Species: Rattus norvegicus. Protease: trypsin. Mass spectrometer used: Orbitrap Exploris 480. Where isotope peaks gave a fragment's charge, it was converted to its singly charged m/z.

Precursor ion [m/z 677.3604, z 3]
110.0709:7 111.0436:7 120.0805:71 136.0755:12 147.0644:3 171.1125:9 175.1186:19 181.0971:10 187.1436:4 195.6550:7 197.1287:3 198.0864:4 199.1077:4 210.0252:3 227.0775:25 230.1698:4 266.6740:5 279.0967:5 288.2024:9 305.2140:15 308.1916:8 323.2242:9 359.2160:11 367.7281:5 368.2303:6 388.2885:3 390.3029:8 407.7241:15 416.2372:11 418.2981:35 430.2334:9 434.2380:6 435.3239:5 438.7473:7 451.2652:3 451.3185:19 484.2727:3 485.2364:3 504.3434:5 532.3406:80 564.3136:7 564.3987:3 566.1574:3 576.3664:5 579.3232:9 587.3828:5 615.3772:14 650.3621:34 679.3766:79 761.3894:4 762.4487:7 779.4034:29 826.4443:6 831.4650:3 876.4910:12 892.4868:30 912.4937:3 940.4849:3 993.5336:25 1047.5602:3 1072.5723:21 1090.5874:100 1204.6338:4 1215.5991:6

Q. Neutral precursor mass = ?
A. It is 2029.059 Da, since (m/z − 1.00728) × 3 gives that value.

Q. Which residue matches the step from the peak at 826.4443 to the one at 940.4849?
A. With a residue mass of 114.0429, asparagine (N) matches the gap of 114.0406.

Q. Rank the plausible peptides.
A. [+304.2071]-INM[+15.9949]FNPTLEAQYIR
Assignment confidence: 0.99

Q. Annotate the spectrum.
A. immonium F 120.0805 | immonium Y 136.0755 | int PT-CO 171.1125 | y1 175.1186 | int PT-H2O 181.0971 | int PT 199.1077 | y2 288.2024 | intact tag 305.2140 | a1 390.3029 | b1 418.2981 | y3-NH3 434.2380 | y3 451.2652 | a2 504.3434 | b2 532.3406 | y4 579.3232 | b3-CH4SO 615.3772 | y5 650.3621 | b3 679.3766 | y6-H2O 761.3894 | b4-CH4SO 762.4487 | y6 779.4034 | b4 826.4443 | b5-CH4SO 876.4910 | y7 892.4868 | a5 912.4937 | b5 940.4849 | y8 993.5336 | y9-H2O 1072.5723 | y9 1090.5874 | y10 1204.6338

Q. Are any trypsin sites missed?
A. No site was missed.

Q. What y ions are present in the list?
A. y1, y2, y3, y4, y5, y6, y7, y8, y9 and y10.